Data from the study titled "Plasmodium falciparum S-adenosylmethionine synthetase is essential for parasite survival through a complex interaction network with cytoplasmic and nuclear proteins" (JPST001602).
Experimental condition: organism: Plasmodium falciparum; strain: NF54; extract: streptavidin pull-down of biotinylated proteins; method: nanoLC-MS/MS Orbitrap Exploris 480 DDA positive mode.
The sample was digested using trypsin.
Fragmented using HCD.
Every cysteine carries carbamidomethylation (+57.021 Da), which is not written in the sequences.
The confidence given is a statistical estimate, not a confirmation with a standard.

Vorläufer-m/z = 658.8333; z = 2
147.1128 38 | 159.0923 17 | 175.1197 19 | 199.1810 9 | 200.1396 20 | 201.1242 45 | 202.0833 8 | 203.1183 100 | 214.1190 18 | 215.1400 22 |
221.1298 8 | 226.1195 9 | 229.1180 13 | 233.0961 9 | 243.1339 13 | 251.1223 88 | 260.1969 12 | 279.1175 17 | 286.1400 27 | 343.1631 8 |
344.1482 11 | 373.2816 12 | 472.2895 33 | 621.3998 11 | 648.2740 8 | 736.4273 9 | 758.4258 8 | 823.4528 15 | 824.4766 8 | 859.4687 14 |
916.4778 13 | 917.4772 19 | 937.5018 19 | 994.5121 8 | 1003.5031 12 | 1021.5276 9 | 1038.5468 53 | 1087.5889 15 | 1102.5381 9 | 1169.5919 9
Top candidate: FMTNSDFTLIK
Estimated confidence: almost certain
Could also be: none in contention
Mods: none
Elemental formula: C60H93N13O18S
Calculated mass: 1315.6482 Da
Error: +2.9 ppm
Matched intensity: 37%
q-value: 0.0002
Explained peaks: 147.1128 y1+ | 251.1223 a2+ | 260.1969 y2+ | 279.1175 b2+ | 373.2816 y3+ | 621.3998 y5+ | 736.4273 y6+ | 823.4528 y7+ | 937.5018 y8+ | 1021.5276 y9-NH3+ | 1038.5468 y9+ | 1169.5919 y10+